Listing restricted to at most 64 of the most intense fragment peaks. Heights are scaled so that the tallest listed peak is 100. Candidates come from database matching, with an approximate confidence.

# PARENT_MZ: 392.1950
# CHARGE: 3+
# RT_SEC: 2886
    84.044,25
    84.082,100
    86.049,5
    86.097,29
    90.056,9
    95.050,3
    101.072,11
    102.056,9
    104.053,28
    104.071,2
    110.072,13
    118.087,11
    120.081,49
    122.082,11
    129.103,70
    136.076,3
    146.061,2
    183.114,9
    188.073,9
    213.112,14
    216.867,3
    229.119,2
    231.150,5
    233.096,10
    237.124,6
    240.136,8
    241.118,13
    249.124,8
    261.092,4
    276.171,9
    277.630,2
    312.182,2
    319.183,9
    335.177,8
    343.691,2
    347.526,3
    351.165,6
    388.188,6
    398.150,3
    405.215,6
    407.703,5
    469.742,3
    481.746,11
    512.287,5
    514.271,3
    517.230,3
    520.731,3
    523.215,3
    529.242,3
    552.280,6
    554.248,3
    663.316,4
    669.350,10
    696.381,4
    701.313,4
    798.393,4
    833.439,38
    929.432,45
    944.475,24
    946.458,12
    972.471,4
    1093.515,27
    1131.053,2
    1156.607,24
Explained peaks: 118.09 = y1+, 261.09 = b2+, 398.15 = b3+, 554.25 = b4+, 277.63 = b4++, 701.31 = b5+, 351.17 = b5++, 407.70 = b6++, 929.43 = b7+, 529.24 = b8++, 229.12 = y2-NH3+, 520.73 = b8-NH3++, 233.10 = a2+, 84.04 = Imm-E-H2O, 86.10 = Imm-L/I, 101.07 = Imm-Q, 102.06 = Imm-E, 104.05 = Imm-M, 110.07 = Imm-H, 120.08 = Imm-F
Proposed peptide: MEHRFIDQV, 99%
PTMs: none
Calculated monoisotopic mass: 1173.5601 Da
Precursor error: +2.6 ppm
Bonds covered: 7 of 8
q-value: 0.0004
Protein: Protein prenyltransferase alpha subunit repeat-containing protein 1 (PTAR1, Q7Z6K3)
Observed mass: 1173.563 Da
Order not fixed by the main ion series: M1-E2

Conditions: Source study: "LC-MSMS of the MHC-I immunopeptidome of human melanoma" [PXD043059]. Sample: Homo sapiens. Conditions of this sample: extract: MHC class I immunoprecipitated peptides. Measurement was carried out with no protease digestion. Instrument used: orbitrap.